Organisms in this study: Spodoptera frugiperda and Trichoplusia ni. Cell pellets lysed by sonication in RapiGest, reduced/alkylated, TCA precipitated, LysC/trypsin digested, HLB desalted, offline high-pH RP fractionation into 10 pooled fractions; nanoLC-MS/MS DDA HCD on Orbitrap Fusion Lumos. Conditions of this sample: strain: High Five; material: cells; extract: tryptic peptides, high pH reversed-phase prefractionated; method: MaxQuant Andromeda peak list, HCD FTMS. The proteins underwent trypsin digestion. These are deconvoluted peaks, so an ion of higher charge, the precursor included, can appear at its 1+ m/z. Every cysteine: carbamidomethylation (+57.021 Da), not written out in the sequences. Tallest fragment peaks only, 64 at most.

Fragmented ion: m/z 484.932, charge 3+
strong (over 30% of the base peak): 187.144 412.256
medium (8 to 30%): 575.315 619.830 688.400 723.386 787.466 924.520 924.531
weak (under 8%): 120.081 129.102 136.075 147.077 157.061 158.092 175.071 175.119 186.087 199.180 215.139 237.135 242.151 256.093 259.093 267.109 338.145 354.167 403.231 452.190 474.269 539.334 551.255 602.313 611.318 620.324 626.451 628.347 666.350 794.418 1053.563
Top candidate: TINAEHVLTALDR
Confidence in the match: very strong
Competing matches: n/a
PTMs: none | Bonds covered: 9 of 12 | Measured neutral mass: 1451.774 Da
Peaks accounted for: a2 187.144; y6 688.400; y7 787.466; y5 575.315; y11++ 619.830; y8 924.531; y1 175.119; int NAEH 452.190; y9 1053.563; y11-NH3++ 611.318; b2 215.139; y1-NH3 158.092; y4 474.269; y3 403.231; int AEH 338.145